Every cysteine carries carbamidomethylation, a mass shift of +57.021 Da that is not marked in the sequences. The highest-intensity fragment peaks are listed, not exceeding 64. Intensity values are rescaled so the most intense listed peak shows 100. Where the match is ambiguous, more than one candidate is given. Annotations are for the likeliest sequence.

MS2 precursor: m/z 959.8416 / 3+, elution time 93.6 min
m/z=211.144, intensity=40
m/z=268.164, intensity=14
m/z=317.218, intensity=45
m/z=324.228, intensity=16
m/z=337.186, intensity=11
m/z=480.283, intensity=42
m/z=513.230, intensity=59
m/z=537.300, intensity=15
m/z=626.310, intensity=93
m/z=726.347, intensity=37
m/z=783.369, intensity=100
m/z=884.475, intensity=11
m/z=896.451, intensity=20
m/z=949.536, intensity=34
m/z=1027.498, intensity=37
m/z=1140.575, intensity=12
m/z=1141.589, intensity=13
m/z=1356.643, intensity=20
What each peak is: y3 +GLK (317.218), y4 +Y (480.283), y6 +MD (726.347), y7 +G (783.369), y8 +L (896.451), y9 +M (1027.498), y10 +L (1140.575), y12 +SE (1356.643), b6-H2O (513.230), b7-H2O (626.310), b10-H2O (949.536), int. IP (211.144), int. IPG (268.164), int. IPL (324.228)
Putative IDs:
  AATEGTIPLIPGISTVSELMLGMDYGLK, fairly confident
Precursor error: +4.0 ppm | Cleavages seen: 8 of 27 | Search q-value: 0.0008 | Protein match: KHG/KDPG aldolase (eda, P0A957) | Position in protein: 103-130 | Precursor neutral mass: 2876.503 Da | Residues whose order the peaks leave open: A1-V16, S17-E18, M23-D24, G26-K28

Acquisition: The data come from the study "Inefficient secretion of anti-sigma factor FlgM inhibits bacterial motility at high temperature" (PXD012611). The specimen is from Escherichia coli. Cleavage enzyme: trypsin. Instrument for these spectra: Q Exactive.